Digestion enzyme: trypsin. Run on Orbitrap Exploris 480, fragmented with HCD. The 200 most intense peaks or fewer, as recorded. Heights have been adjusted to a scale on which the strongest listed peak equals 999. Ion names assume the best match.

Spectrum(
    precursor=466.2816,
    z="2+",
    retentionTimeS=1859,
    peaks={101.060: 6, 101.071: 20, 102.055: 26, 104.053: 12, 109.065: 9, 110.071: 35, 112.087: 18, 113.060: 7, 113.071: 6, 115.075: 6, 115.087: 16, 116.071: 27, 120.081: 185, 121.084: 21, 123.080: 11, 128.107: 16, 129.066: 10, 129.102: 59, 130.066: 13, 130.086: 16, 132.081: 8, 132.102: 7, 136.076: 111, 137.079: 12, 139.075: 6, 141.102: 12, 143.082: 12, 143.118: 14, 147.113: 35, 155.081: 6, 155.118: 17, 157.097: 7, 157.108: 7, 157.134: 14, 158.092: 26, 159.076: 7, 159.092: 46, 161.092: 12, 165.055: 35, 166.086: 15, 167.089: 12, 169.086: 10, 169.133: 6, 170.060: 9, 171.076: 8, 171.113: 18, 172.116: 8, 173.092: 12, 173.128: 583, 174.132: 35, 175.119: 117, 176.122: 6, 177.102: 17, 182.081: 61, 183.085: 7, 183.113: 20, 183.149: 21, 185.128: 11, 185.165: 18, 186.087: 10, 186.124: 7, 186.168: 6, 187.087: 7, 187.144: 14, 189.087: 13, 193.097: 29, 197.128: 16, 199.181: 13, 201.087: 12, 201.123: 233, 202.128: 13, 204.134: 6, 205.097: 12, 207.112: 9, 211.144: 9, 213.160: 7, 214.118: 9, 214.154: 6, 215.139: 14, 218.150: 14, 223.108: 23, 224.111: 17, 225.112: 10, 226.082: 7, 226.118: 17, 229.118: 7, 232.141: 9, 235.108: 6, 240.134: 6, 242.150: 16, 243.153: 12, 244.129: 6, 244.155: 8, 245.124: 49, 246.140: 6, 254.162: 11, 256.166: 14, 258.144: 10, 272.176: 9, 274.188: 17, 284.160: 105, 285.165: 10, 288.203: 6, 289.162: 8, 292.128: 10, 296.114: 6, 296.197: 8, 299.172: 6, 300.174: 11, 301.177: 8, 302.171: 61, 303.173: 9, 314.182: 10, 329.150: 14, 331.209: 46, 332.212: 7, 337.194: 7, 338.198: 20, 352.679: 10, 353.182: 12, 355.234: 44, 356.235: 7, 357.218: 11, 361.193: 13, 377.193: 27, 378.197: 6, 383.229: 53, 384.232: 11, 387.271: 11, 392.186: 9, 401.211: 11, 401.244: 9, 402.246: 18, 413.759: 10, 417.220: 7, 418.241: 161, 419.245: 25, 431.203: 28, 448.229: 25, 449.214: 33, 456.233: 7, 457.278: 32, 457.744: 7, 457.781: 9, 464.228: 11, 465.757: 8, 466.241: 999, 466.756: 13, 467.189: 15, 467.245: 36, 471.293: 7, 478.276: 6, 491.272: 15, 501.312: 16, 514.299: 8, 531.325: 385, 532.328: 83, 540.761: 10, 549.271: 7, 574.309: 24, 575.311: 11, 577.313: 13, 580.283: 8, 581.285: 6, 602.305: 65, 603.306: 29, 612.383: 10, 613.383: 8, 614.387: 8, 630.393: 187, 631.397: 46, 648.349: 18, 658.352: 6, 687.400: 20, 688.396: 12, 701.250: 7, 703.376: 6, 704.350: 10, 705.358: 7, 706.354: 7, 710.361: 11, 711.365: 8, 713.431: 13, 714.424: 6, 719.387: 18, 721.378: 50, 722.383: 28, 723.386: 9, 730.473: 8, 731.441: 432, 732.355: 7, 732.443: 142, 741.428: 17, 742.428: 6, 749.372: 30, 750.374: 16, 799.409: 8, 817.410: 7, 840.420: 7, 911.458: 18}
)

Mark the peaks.
112.09,imm(R-NH3)
129.10,int GV-CO
157.10,int GV
157.11,y1-H2O
158.09,y1-NH3
173.13,a2
174.13,a2+i
175.12,y1
176.12,y1+i
183.11,b2-H2O
185.17,int VI-CO
186.17,int VI-CO+i
187.14,int LT-CO
197.13,int LT-H2O
201.12,b2
202.13,b2+i
213.16,int VI
215.14,int LT
226.12,int SGV-H2O
240.13,int ISG-H2O
244.13,int SGV
258.14,int ISG
274.19,y2
284.16,b3-H2O
285.17,b3-H2O+i
302.17,b3
303.17,b3+i
314.18,y3-NH3
331.21,y3
332.21,y3+i
357.22,y7-H2O²⁺
383.23,b4-H2O
384.23,b4-H2O+i
401.21,y4-NH3
401.24,b4
413.76,y8-H2O²⁺
418.24,y4
419.25,y4+i
457.28,precursor-H2O²⁺
457.78,precursor-H2O²⁺+i
514.30,y5-NH3
531.33,y5
532.33,y5+i
612.38,y6-H2O
613.38,y6-H2O+i
630.39,y6
631.40,y6+i
713.43,y7-H2O
731.44,y7
732.44,y7+i

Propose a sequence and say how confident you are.
1. SLTVISGVR (confidence 99%)

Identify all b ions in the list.
b2, b3 and b4.

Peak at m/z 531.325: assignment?
That's y5 at m/z 531.325, in other words the last 5 residues (ISGVR), charge 1+.